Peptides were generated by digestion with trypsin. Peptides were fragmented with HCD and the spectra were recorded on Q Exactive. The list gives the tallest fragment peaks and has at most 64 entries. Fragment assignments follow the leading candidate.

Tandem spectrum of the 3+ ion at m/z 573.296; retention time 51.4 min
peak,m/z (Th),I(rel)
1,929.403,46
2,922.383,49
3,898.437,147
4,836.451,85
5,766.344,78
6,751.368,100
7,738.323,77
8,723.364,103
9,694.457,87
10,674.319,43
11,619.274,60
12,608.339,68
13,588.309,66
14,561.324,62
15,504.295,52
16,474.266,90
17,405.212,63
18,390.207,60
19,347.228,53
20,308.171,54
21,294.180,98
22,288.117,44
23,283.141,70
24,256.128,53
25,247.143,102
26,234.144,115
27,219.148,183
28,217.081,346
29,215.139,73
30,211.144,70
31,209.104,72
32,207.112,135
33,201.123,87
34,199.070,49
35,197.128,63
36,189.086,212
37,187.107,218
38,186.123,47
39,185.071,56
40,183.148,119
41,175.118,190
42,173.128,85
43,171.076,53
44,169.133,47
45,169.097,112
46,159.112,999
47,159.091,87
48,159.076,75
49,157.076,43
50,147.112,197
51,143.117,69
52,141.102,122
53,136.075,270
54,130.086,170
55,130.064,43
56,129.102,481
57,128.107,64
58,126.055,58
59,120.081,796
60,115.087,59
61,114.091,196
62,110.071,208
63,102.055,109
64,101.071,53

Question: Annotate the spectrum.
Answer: 101.071: Q immonium; 110.071: H immonium; 120.081: F immonium; 136.075: Y immonium; 175.118: y1; 209.104: b2; 308.171: b3; 390.207: y3; 504.295: b5-H2O; 619.274: y5; 766.344: y6; 929.403: y7

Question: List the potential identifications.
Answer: {"HAVITVPAYFNDSQR": "99%"}

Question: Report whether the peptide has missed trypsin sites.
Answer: No missed cleavages.

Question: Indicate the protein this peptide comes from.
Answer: Heat shock 70 kDa protein 6 (HSPA6, P17066), residues 143 to 157.

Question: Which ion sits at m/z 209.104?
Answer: m/z: 209.104 | Ion: b2 | Description: the first 2 residues (HA), charge 1+